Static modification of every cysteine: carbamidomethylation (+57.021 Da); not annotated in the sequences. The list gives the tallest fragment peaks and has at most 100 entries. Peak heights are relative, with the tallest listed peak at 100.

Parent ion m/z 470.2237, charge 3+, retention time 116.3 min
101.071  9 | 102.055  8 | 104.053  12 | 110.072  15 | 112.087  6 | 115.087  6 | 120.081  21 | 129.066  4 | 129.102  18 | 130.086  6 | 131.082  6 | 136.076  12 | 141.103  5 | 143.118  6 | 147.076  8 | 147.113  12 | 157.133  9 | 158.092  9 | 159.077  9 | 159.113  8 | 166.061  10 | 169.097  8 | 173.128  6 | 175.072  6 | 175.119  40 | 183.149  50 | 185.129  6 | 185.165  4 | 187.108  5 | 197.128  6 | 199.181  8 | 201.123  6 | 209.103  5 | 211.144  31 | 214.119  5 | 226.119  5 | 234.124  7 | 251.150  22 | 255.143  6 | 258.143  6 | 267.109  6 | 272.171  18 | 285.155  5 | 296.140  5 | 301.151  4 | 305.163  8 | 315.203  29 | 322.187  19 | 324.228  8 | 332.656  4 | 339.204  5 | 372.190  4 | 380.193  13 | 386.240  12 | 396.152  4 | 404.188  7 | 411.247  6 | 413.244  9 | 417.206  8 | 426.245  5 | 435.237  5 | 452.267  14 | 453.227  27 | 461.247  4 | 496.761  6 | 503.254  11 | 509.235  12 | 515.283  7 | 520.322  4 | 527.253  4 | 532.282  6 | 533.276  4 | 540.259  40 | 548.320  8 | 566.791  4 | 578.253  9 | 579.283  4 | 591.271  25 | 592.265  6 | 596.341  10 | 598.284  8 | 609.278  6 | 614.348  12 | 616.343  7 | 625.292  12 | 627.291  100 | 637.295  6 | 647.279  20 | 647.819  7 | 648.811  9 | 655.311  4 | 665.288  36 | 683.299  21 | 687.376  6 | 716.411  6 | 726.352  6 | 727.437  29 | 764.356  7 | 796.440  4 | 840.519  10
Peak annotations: 102.055 [E immonium], 104.053 [M immonium], 110.072 [H immonium], 112.087 [R-17 immonium], 120.081 [F immonium], 158.092 [y(1)-17], 175.119 [y(1)], 251.150 [b(2)], 305.163 [y(2)-17], 322.187 [y(2)], 380.193 [b(3)], 396.152 [int. HEE], 453.227 [y(3)], 509.235 [b(4)], 540.259 [y(4)], 578.253 [b(5)-18], 609.278 [y(5)-18], 627.291 [y(5)], 665.288 [b(6)-18], 683.299 [b(6)], 764.356 [b(7)-18]
Proposed sequence: IHEESSVSSMFR
Assignment confidence: 99%
Runners-up: none
PTMs: none | Molecular formula: C59H93N17O21S | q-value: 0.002 | Stretches of unproven order: I1-H2

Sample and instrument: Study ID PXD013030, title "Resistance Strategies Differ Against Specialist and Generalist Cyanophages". Cleavage enzyme: trypsin. MS2 spectra: HCD, acquired on Q Exactive.